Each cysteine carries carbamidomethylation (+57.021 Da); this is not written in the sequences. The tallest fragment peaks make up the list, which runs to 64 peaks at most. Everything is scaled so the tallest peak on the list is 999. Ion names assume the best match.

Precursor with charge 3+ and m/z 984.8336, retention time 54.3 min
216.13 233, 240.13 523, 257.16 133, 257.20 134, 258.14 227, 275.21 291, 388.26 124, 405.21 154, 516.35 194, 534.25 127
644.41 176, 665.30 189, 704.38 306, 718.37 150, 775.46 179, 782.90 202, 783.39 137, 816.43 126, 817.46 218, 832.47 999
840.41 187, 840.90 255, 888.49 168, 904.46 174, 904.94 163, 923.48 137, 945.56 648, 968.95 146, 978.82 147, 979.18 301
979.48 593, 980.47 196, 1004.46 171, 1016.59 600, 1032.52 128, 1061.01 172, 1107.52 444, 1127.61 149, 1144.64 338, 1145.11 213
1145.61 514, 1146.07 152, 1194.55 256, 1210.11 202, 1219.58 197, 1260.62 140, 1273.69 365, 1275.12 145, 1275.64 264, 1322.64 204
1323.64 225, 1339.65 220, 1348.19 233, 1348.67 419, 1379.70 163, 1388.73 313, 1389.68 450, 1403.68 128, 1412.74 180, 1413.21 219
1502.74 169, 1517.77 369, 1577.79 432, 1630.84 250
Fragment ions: 1388.73 is y11, 1517.77 is y12, 1630.84 is y13, 1348.67 is y23++, 1339.65 is b23++, 1403.68 is b24++, 257.16 is y2-H2O, 258.14 is y2-NH3, 978.82 is prec-H2O+++
Ranked matches:
1. QQIQHHSSFASALESLTEFSRRHQK [fairly high, 90%]
Modified residues: none
Intensity explained: 13%
From protein: Fanconi anemia group J protein homolog (Brip1, Q5SXJ3)
Measured neutral mass: 2951.479 Da

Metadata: The biological material was derived from Mus musculus. The protease used was trypsin. Acquired on Q Exactive HF with HCD.